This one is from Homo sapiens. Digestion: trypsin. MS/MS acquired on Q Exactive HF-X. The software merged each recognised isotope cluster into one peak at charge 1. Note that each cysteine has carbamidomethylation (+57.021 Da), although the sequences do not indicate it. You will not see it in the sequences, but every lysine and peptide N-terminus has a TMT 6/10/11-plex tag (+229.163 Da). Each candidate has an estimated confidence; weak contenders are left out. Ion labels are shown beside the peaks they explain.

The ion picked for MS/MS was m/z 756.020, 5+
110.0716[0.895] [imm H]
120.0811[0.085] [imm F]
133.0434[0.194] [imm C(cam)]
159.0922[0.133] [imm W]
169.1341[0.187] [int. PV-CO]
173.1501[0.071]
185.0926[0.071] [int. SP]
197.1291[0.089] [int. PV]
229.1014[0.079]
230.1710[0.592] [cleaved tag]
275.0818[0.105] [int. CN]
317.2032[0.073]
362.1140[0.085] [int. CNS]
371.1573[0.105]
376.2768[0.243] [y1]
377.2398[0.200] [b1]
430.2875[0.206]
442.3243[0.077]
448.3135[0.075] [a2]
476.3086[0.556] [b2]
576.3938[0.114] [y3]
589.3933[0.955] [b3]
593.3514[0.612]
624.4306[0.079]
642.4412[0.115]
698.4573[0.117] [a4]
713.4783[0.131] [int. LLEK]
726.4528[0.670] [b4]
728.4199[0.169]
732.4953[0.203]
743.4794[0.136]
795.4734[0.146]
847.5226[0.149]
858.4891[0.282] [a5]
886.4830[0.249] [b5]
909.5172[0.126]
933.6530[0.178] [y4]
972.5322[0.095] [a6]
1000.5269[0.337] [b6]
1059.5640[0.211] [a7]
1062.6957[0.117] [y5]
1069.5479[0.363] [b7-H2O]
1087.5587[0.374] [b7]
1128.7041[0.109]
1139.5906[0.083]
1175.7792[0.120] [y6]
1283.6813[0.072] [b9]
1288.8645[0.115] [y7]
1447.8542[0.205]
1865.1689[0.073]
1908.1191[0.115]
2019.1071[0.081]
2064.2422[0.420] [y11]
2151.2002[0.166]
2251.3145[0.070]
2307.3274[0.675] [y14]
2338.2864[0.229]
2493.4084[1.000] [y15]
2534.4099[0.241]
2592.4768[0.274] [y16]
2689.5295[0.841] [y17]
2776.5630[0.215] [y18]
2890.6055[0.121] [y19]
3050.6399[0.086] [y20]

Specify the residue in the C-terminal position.
Residue: lysine (K).

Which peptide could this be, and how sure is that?
FVIHCNSPVWGADKCEELLEKTVK, firm

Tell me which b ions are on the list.
b1, b2, b3, b4, b5, b6, b7 and b9.

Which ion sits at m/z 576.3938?
The peak at m/z 576.3938 is assigned to y3, which represents the last 3 residues (TVK), charge 1+.